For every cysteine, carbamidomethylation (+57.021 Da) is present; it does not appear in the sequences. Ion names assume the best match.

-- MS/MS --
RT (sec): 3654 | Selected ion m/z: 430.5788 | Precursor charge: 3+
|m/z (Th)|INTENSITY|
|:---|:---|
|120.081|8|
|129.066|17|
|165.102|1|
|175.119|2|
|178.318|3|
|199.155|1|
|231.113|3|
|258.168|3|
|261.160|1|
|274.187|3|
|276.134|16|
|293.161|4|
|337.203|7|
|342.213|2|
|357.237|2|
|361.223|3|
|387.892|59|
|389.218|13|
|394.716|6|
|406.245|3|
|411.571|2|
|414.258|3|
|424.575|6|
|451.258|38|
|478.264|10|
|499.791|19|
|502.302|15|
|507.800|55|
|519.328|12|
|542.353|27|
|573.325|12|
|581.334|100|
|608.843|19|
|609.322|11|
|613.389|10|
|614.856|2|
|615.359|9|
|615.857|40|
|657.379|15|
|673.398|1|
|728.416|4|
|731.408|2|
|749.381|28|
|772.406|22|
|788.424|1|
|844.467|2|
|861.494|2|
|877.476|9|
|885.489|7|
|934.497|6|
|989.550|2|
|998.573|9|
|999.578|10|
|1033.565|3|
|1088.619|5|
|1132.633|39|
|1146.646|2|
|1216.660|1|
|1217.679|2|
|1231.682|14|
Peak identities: 120.081 is imm. F | 129.066 is b2 | 175.119 is y1 | 258.168 is z2 | 261.160 is internal FL | 274.187 is y2 | 276.134 is b3 | 293.161 is c3 | 337.203 is y6++ | 357.237 is z3 | 361.223 is a4 | 387.892 is y10+++ | 389.218 is b4 | 394.716 is y7++ | 406.245 is c4 | 411.571 is y11+++ | 414.258 is z4 | 424.575 is p-H2O+++ | 451.258 is y8++ | 499.791 is z9++ | 502.302 is b5 | 507.800 is y9++ | 519.328 is c5 | 542.353 is z5 | 573.325 is z10++ | 581.334 is y10++ | 608.843 is z11++ | 657.379 is z6 | 673.398 is y6 | 749.381 is c7 | 772.406 is z7 | 788.424 is y7 | 877.476 is c8 | 885.489 is z8 | 934.497 is c9 | 998.573 is z9 | 999.578 is z9+H | 1033.565 is c10 | 1132.633 is c11 | 1146.646 is z10+H
Best candidate: GAFLIDDKGVVR [high]
Modified residues: none | Chemical formula: C58H96N16O17 | Monoisotopic mass: 1288.7139 Da | Precursor mass error: +0.5 ppm | Cleavages seen: 11 of 11 | Observed mass: 1288.715 Da | Order taken from the database: none

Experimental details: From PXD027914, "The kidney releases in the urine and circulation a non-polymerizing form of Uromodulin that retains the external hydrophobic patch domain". Sample details: organism: Homo sapiens; method: Orbitrap Fusion Lumos, trypsin digest, EThcD. Digestion: trypsin. Fragmentation type: EThcD.